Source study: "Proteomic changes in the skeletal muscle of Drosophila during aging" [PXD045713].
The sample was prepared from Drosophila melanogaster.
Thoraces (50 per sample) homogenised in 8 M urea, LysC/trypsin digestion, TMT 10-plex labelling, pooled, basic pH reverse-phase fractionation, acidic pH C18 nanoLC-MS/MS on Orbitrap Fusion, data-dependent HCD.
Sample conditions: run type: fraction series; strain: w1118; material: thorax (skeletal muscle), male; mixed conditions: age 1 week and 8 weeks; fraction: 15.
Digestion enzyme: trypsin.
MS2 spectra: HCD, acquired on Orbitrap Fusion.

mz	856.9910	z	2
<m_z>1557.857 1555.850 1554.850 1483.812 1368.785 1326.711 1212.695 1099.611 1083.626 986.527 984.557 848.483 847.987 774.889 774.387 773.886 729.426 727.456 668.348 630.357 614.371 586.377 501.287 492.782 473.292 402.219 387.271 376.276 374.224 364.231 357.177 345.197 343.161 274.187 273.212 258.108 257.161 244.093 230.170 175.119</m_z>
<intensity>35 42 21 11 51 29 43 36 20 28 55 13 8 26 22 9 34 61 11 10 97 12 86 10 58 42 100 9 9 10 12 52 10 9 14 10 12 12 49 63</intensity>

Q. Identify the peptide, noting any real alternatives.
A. {"[TMT6plex]-DGVLLQEVQDLVR": 0.99}

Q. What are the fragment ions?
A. 175.119 = y1, 230.170 = intact tag, 244.093 = internal QD, 257.161 = y2-NH3, 258.108 = internal QE, 274.187 = y2, 343.161 = internal VQD, 345.197 = b1, 357.177 = internal QEV, 374.224 = a2, 387.271 = y3, 402.219 = b2, 473.292 = a3, 501.287 = b3, 586.377 = a4, 614.371 = b4, 630.357 = y5, 727.456 = b5, 729.426 = y6, 847.987 = precursor-H2O++, 848.483 = precursor-NH3++, 984.557 = b7, 986.527 = y8, 1083.626 = b8, 1099.611 = y9, 1212.695 = y10, 1326.711 = b10, 1368.785 = y12

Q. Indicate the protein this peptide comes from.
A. Protein borderless (bdl, Q9U4G1), residues 187 to 199.

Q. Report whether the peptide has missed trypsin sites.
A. The peptide contains none.

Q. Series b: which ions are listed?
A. b1, b2, b3, b4, b5, b7, b8 and b10.

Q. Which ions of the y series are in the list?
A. y1, y2, y3, y5, y6, y8, y9, y10 and y12.